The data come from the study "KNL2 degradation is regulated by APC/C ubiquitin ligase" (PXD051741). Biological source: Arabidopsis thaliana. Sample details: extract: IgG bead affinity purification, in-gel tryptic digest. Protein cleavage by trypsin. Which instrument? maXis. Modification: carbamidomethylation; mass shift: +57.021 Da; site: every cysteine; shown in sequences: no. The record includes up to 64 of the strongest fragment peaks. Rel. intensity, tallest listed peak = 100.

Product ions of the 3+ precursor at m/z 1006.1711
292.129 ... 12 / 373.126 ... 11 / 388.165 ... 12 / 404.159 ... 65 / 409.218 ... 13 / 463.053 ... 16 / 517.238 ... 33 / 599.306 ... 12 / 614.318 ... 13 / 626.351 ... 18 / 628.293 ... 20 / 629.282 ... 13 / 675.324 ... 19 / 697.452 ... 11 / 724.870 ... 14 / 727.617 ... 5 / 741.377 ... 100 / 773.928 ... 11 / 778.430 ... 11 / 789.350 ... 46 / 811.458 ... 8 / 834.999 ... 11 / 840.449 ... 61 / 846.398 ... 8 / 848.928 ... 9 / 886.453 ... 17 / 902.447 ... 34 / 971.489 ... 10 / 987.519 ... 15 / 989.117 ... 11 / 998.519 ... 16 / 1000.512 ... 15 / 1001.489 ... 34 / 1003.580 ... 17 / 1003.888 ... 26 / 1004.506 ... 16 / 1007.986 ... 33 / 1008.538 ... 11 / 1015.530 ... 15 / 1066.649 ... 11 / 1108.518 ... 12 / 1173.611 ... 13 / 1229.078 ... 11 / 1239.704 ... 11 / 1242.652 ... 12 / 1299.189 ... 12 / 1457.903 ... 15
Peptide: SMIWNSDLIETLELENLLINASITM[Oxidation]H
Reliability: 90%
PTMs: oxidation on M25 | Molecular formula: C132H214N32O44S2 | Monoisotopic mass: 3015.4933 Da | Bond coverage: 7 of 25 | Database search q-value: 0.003 | Source protein: Succinate dehydrogenase [ubiquinone] flavoprotein subunit 1, mitochondrial (SDH1-1, O82663) | Residues: 545-570 | Neutral mass: 3015.491 Da | Specificity: one end was not made by the enzyme | Residues the ladder does not order: S1-E15, N16-L17, A21-S22, T24-H26
Assignments:
| m/z | ion |
|---|---|
| 388.165 | int WNS |
| 404.159 | y3 |
| 517.238 | y4 |
| 675.324 | y6 |
| 789.350 | y7 |
| 902.447 | y8 |
| 1000.512 | parent-NH3+++ |
| 1015.530 | y9 |
| 1242.652 | y11 |